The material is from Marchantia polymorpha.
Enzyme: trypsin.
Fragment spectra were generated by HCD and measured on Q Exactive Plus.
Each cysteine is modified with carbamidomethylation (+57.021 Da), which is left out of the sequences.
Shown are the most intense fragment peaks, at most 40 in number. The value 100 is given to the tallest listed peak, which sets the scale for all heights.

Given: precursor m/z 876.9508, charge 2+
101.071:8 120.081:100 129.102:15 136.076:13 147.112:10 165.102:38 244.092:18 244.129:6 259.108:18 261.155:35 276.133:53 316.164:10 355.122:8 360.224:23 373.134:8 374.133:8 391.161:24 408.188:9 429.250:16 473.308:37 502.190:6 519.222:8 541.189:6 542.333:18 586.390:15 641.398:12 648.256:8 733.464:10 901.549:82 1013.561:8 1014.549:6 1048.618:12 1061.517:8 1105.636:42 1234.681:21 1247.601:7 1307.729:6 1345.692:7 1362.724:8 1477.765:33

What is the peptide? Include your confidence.
FQDQEGFPAFILVNK
Confidence in the match: secure

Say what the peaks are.
y1 (147.112), y2 (261.155), y3 (360.224), y4 (473.308), y5 (586.390), y6 (733.464), y8 (901.549), y9 (1048.618), y10 (1105.636), y11 (1234.681), y13 (1477.765), b2 (276.133), b3 (391.161), b4 (519.222), b5 (648.256), y1-H2O (129.102), y2-NH3 (244.129), b2-NH3 (259.108), b3-NH3 (374.133), b4-NH3 (502.190), internal QD (244.092), internal FPA (316.164), internal DQE-H2O (355.122), internal DQE (373.134), internal PAFI (429.250), internal PAFIL (542.333), internal PAFILV (641.398), immonium Q (101.071), immonium F (120.081)

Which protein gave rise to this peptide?
Uncharacterized protein (Mp_4g02400, A0AAF6B5H7), residues 120 to 134; number of other genes with the same peptide: 1.